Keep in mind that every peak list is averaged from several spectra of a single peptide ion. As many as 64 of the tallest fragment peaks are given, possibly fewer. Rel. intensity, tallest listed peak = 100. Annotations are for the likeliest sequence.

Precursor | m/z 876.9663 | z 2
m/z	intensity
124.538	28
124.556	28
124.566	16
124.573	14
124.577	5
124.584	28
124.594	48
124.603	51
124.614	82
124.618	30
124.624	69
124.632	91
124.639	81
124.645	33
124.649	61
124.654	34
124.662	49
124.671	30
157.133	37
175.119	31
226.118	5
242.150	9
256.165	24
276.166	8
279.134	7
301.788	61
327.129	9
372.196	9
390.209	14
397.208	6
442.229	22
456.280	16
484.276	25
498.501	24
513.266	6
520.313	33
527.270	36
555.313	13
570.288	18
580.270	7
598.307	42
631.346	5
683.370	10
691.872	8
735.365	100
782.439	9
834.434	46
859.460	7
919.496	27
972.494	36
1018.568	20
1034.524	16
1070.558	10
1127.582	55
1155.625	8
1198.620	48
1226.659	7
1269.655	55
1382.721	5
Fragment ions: 175.12 y1 +R, 276.17 y2 +T, 390.21 y3 +N, 527.27 y4 +H, 598.31 y5 +A, 735.37 y6 +H, 834.43 y7 +V, 1070.56 y9 +VH, 1127.58 y10 +G, 1198.62 y11 +A, 1269.66 y12 +A, 691.87 y13^2+ +I, 256.17 b3 +ALA, 484.28 b5 +DI, 555.31 b6 +A, 683.37 b8 +AG, 782.44 b9 +V, 919.50 b10 +H, 1018.57 b11 +V, 1155.63 b12 +H, 1226.66 b13 +A, 372.20 y3-H2O, 157.13 a2, 456.28 a5
Match: ALADIAAGVHVHAHNTR
Conf.: 99%
Other contenders: none in contention
Modifications: none
Explained intensity: 39%
Backbone bonds with an ion: 14 of 16
Protein: Altronate dehydratase (uxaA, P42604)
Protein's organism: Escherichia coli

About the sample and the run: Species sampled: Escherichia coli. The peptide ions were fragmented by HCD.